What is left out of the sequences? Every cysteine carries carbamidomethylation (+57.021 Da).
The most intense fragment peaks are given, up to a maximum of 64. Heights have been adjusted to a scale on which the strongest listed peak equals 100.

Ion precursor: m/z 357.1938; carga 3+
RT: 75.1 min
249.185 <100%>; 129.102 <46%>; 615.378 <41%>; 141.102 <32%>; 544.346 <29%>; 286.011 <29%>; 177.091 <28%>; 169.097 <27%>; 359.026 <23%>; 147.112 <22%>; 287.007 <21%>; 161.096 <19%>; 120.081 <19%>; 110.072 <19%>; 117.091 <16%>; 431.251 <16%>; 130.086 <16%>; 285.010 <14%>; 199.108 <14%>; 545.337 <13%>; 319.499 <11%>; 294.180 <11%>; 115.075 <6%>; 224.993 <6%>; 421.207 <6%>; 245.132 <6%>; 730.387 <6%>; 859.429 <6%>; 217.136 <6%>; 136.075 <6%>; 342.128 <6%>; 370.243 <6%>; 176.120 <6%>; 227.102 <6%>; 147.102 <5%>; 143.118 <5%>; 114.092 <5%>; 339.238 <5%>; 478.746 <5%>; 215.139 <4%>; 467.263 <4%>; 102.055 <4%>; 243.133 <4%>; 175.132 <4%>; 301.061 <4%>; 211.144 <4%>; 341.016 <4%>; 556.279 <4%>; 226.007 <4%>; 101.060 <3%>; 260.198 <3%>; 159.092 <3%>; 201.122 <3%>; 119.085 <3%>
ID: LPEDLAHFK
Chance of being right: 0.98
PTMs: none
Theoretical neutral mass: 1068.5604 Da
Intensity explained: 23%
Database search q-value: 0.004
Precursor neutral mass: 1068.560 Da
Ion assignments: 147.112 y1 | 294.180 y2 | 730.387 y6 | 859.429 y7 | 478.746 y8^2+ | 319.499 y8^3+ | 211.144 b2 | 129.102 y1-H2O | 130.086 y1-NH3 | 102.055 imm E | 110.072 imm H | 120.081 imm F

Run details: The protease here was trypsin. The mass spectrometer used was Q Exactive HF, with HCD as the fragmentation method.